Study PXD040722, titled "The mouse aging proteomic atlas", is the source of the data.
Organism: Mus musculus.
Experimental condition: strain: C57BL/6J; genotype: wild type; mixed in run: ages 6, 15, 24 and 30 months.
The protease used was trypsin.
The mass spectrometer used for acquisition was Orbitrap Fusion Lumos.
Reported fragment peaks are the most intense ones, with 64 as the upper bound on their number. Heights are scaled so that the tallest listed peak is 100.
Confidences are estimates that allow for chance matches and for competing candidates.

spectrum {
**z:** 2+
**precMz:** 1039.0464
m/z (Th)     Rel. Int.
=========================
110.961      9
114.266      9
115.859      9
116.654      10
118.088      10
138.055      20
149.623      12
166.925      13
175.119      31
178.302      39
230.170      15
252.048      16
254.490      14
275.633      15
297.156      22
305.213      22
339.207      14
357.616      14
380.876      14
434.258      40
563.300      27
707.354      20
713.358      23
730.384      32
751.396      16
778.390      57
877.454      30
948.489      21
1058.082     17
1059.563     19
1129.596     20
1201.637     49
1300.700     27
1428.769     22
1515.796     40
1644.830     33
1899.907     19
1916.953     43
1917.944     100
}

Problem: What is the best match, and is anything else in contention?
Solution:
- [+304.2071]-EESGAVAAAASVPAQSTAR (prob. 99%)

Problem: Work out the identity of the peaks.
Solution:
y1: 175.12
internal-PAQ: 297.16
whole tag: 305.21
b1: 434.26
b2: 563.30
b4: 707.35
y7-17: 713.36
y7: 730.38
b5: 778.39
b6: 877.45
b7: 948.49
y12: 1129.60
b14: 1515.80

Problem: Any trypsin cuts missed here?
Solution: It has none.